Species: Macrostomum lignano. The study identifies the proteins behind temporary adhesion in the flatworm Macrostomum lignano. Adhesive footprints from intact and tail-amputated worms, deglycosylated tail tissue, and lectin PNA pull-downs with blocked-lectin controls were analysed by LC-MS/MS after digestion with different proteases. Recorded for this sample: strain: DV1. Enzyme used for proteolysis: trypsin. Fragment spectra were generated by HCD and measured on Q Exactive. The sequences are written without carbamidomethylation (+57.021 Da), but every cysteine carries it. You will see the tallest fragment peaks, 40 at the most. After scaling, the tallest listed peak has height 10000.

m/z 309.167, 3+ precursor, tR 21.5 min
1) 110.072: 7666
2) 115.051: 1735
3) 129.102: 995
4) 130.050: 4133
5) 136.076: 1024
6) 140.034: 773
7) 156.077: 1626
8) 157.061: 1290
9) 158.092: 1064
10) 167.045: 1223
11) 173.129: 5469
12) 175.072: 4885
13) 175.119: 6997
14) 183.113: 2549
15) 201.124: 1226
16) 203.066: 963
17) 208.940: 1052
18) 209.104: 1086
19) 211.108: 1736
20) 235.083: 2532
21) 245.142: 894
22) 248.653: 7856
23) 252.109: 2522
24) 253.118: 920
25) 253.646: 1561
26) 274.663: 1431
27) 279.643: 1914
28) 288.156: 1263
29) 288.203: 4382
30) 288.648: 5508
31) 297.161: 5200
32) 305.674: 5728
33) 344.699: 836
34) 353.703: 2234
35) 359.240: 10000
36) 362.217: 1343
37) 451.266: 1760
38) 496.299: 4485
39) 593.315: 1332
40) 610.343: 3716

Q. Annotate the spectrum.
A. 175.119 y1, 288.203 y2, 359.240 y3, 496.299 y4, 248.653 y4 2+, 610.343 y5, 305.674 y5 2+, 362.217 y6 2+, 203.066 b2, 158.092 y1-NH3, 593.315 y5-NH3, 297.161 y5-NH3 2+, 353.703 y6-NH3 2+, 175.072 a2, 288.156 a3, 173.129 internal SL-CO, 183.113 internal SL-H2O, 201.124 internal SL, 209.104 internal HA, 252.109 internal NH, 110.072 imm H

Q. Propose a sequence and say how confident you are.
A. DSLNHALR (99%)

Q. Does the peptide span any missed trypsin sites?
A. None were missed.